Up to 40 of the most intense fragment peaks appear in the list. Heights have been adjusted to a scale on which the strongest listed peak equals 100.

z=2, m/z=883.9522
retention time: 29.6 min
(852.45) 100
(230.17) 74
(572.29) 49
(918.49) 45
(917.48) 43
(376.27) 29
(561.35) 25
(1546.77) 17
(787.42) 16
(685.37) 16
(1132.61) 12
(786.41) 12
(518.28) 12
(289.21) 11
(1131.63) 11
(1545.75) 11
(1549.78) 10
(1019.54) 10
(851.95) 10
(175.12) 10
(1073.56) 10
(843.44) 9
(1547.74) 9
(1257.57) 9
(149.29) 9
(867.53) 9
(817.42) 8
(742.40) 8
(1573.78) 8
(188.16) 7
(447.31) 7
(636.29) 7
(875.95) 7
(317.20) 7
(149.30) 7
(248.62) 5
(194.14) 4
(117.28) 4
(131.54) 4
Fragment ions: y1 +K(tmt) 376.27 | y2 +A 447.31 | y3 +N 561.35 | y7 917.48 | b1 +(tmt)-S 317.20 | b4-64 572.29 | b5-64 685.37 | b6-64 786.41 | a1 289.21 | prec-64^2 851.95 | intact tag 230.17 | y7+i 918.49
Peptide: (tmt)-SGM(ox)DLTPGSDNAK(tmt)
Confidence: very strong, 99%
Chemical formula: C67[13C]8H125N17[15N]2O27S
Theoretical neutral mass: 1765.8922 Da
Share of listed intensity explained: 49%
Cleavages seen: 5 of 12
Neutral mass: 1765.890 Da
Stretches of unproven order: G2-T6, P7-D10

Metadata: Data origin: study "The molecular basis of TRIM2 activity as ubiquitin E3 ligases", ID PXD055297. Species in the dataset: Homo sapiens and Mus musculus. Enzymatic digestion was performed using trypsin. The fragments were produced by HCD.